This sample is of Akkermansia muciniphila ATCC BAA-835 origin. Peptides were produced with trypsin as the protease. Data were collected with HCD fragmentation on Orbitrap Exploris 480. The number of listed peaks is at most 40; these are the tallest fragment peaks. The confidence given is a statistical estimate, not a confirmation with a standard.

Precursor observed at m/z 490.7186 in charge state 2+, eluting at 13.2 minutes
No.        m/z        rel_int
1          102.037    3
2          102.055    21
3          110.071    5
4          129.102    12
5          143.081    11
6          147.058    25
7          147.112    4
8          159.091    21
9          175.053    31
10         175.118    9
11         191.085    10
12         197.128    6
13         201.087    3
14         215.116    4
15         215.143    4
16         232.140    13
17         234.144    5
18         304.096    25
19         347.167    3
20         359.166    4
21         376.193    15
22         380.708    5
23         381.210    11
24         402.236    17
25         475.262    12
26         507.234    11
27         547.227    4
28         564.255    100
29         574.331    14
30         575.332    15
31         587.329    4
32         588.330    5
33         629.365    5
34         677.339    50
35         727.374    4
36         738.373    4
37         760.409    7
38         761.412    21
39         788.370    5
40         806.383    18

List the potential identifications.
CAELGMNSR
Reliability: 99%

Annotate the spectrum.
mz,ion
102.055,immonium E
147.058,a2
175.053,b2
175.118,y1
201.087,int(AE)
304.096,b3
359.166,y3-NH3
376.193,y3
507.234,y4
547.227,y5-NH3
564.255,y5
677.339,y6
788.370,y7-H2O
806.383,y7
Probable co-eluting peptide: SMWVKDGR/2 at m/z 489.74, with y2 232.140, y3 347.167, y4 475.262, y5 574.331, y6 760.409